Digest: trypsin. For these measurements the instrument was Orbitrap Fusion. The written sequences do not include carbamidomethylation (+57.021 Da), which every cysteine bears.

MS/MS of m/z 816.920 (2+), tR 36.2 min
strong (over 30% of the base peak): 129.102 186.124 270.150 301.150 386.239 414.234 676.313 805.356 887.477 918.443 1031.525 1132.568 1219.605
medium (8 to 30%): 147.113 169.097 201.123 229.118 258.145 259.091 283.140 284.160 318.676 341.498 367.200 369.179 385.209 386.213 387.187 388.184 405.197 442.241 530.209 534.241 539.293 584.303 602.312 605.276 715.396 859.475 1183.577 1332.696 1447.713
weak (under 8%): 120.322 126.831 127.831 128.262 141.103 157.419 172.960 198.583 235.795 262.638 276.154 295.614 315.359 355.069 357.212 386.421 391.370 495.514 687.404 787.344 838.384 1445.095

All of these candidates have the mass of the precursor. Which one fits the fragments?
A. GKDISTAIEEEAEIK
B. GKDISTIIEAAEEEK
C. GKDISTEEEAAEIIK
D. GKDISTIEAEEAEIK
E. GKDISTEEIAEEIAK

Option: B; peptide: GKDISTIIEAAEEEK. Looking at matched b and y ions, we get 10 for A, 18 for B, 10 for C, 12 for D and 10 for E.

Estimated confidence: 0.99
Ion assignments:
129.10 → y(1)-H2O
147.11 → y(1)
169.10 → b(2)-NH3
186.12 → b(2)
201.12 → int IS
229.12 → int DI
258.15 → y(2)-H2O
259.09 → int EE
276.15 → y(2)
283.14 → b(3)-H2O
301.15 → b(3)
357.21 → int KDI
385.21 → int IEAA
386.24 → a(4)
387.19 → y(3)-H2O
405.20 → y(3)
414.23 → b(4)
534.24 → y(4)
584.30 → b(6)-H2O
602.31 → b(6)
605.28 → y(5)
676.31 → y(6)
687.40 → a(7)
715.40 → b(7)
787.34 → y(7)-H2O
805.36 → y(7)
918.44 → y(8)
1031.53 → y(9)
1132.57 → y(10)
1219.61 → y(11)
1332.70 → y(12)
1447.71 → y(13)